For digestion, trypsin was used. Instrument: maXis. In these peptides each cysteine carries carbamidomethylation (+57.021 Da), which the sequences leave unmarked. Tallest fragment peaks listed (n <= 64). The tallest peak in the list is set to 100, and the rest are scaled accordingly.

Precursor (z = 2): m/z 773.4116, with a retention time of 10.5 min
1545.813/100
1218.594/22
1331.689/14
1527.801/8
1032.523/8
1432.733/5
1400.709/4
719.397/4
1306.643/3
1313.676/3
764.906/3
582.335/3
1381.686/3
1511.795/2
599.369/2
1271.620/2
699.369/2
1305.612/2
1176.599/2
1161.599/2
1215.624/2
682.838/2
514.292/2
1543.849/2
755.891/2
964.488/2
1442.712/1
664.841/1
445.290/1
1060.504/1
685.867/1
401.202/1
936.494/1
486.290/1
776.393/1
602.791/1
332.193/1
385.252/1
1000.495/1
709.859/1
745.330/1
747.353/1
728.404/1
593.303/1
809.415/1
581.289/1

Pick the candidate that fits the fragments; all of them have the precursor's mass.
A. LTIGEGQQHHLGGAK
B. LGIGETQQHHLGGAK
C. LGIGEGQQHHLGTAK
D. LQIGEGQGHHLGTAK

The answer is A.

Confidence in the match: 0.99
Assignments: {"y4": 332.193, "y6": 582.335, "y7": 719.397, "y10": 1032.523, "y11": 1161.599, "y11^2": 581.289, "y12": 1218.594, "y13": 1331.689, "y14": 1432.733, "b4": 385.252, "b5": 514.292, "b7": 699.369, "b9": 964.488, "b13^2": 664.841, "y13-H2O": 1313.676, "b8-H2O": 809.415, "b14-H2O": 1381.686, "a5": 486.290, "a9": 936.494, "prec-NH3^2": 764.906, "prec": 1545.813, "int(TIGE)": 401.202}